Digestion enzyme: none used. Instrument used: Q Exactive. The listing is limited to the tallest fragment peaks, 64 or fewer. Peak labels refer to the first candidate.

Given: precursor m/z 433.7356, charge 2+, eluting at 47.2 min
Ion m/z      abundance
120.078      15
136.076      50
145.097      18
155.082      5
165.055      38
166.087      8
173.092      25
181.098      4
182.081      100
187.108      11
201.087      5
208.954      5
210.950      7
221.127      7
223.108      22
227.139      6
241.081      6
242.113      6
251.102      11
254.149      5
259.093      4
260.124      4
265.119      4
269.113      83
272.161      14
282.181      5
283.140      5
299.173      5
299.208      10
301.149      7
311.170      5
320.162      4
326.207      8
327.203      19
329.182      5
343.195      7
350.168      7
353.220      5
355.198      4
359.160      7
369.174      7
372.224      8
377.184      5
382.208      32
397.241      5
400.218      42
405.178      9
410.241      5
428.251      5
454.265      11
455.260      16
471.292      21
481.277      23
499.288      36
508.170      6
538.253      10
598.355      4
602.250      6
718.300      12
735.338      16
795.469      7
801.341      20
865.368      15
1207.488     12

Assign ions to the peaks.
182.081 y1, 269.113 y2, 173.092 b2, 272.161 b3, 343.195 b4, 400.218 b5, 499.288 b6, 598.355 b7, 251.102 y2-H2O, 350.168 y3-H2O, 155.082 b2-H2O, 254.149 b3-H2O, 382.208 b5-H2O, 481.277 b6-H2O, 145.097 a2, 372.224 a5, 471.292 a6, 187.108 int VS, 299.173 int AVAG, 327.203 int VAGV, 136.076 Y immonium

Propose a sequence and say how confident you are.
TAVAGVVSY
Match probability: 0.99

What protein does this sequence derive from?
ADP/ATP translocase 3 (SLC25A6, P12236), residues 221 to 229.

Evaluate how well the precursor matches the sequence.
The expected m/z is 433.7345, making the error +2.4 ppm.

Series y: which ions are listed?
y1 and y2.